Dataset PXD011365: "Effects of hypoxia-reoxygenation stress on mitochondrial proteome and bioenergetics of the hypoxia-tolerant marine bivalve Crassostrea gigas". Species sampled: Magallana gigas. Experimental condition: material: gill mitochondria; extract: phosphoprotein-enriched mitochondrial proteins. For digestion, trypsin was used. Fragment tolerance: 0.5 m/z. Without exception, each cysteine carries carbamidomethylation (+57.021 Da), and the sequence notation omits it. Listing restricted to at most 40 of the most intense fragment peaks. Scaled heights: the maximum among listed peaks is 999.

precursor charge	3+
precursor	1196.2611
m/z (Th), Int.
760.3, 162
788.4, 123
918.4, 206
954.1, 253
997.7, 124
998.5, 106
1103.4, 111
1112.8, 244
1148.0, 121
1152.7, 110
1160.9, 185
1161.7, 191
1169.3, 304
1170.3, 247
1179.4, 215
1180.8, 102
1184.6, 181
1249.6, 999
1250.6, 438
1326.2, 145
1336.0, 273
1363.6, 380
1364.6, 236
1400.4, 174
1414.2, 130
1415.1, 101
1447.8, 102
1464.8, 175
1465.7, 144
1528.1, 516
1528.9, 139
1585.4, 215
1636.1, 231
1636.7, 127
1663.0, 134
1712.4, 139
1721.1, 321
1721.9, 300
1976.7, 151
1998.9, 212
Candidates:
  DVFQAAGVPVKFEEIYLSETNPSM[Oxidation]SANLDTAVK (0.90)
Modified residues: oxidation on M24
Formula: C159H248N38O54S
Calculated mass: 3585.7549 Da
Explained intensity: 64%
Bond coverage: 13 of 32
Observed mass: 3585.761 Da
What each peak is:
1249.6 y(12)
1528.1 b(28)^2+
1250.6 y(12) 13C
1363.6 y(13)
1721.1 b(32)^2+
1169.3 b(21)^2+
954.1 b(17)^2+
1112.8 b(20)^2+ or b(11)
1364.6 y(13) 13C
1636.1 b(30)^2+
1585.4 b(29)^2+
918.4 y(9)
1464.8 y(14)
1400.4 y(25)^2+
760.3 y(7)
1326.2 b(24)-18^2+
1465.7 y(14) 13C
1414.2 b(26)^2+
997.7 b(18)^2+
788.4 b(8)
1152.7 y(11)